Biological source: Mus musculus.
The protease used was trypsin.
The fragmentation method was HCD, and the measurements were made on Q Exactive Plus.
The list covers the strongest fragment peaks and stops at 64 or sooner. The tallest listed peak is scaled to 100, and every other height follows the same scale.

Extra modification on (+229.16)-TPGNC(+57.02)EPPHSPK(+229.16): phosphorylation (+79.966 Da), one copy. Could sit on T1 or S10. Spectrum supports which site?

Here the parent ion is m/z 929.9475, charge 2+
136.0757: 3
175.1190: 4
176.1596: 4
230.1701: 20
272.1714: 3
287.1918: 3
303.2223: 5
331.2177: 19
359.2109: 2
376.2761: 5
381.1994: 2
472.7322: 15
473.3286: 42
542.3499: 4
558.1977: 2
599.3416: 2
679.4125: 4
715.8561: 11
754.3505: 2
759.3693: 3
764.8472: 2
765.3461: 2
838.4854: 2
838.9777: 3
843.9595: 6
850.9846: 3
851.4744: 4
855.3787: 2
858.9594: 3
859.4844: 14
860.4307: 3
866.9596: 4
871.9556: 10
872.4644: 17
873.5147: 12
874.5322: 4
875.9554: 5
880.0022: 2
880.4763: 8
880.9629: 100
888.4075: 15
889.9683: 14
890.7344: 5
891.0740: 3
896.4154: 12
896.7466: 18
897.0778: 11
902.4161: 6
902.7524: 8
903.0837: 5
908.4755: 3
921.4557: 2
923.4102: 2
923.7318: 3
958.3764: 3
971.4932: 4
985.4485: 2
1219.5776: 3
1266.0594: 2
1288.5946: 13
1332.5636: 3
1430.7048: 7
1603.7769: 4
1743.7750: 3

Take b1 at 331.2177, b6 at 888.4075 and y6 at 971.4932: this evidence fits S10 and not T1. S10 is the modified position, so the peptide reads (+229.16)-TPGNC(+57.02)EPPHS(+79.97)PK(+229.16).

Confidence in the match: very strong
Matched peaks:
mz,ion
376.28,y1
473.33,y2
971.49,y6
764.85,y11 2+
331.22,b1
599.34,b4
759.37,b5
888.41,b6
985.45,b7
1219.58,b9
542.35,y3-H3PO4
679.41,y4-H3PO4
873.51,y6-H3PO4
1430.70,y11-H3PO4
715.86,y11-H3PO4 2+
1288.59,b10-H3PO4
303.22,a1
880.96,prec-H3PO4 2+
558.20,int(PGNC(+57.02)E)
230.17,tag ion
765.35,y11 2+ M+1